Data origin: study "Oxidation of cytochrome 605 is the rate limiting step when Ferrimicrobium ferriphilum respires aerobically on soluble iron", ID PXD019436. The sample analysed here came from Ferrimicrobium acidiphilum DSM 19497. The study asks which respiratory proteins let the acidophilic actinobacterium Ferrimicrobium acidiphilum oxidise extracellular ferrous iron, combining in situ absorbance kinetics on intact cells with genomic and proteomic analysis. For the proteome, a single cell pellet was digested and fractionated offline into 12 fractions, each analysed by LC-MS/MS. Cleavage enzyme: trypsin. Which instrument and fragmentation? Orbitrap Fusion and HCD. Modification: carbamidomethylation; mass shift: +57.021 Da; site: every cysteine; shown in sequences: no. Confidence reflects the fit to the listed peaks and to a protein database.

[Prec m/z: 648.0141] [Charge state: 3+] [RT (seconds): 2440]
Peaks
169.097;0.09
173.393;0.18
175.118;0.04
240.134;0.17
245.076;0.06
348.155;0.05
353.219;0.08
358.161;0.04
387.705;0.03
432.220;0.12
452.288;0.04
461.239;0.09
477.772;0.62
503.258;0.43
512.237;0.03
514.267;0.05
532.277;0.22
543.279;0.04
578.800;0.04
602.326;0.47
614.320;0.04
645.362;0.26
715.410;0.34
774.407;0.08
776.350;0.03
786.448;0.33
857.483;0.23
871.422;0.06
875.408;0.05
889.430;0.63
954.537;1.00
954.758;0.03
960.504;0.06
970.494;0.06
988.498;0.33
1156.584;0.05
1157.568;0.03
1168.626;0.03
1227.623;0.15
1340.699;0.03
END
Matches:
#1 PSYLAIEDVPAALVAQER (confident, 99%)
Modifications: none | Chemical formula: C87H140N22O28 | Calculated mass: 1941.0207 Da | Matched intensity: 93% | Bond coverage: 14 of 17 | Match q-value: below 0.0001 | Protein's organism: Ferrimicrobium acidiphilum | Observed mass: 1941.020 Da
What each peak is: y1 175.118, y3 432.220, y4 503.258, y5 602.326, y6 715.410, y7 786.448, y8 857.483, y9 954.537, y9²⁺ 477.772, y11 1168.626, b3 348.155, b4 461.239, b5 532.277, b6 645.362, b7 774.407, b8 889.430, b9 988.498, b11 1156.584, b12 1227.623, b13 1340.699, b5-H2O 514.267, b8-H2O 871.422, b9-H2O 970.494, a9 960.504, int PA 169.097, int PAA 240.134, int ED 245.076, int PAAL 353.219, int IED 358.161, int PAALV 452.288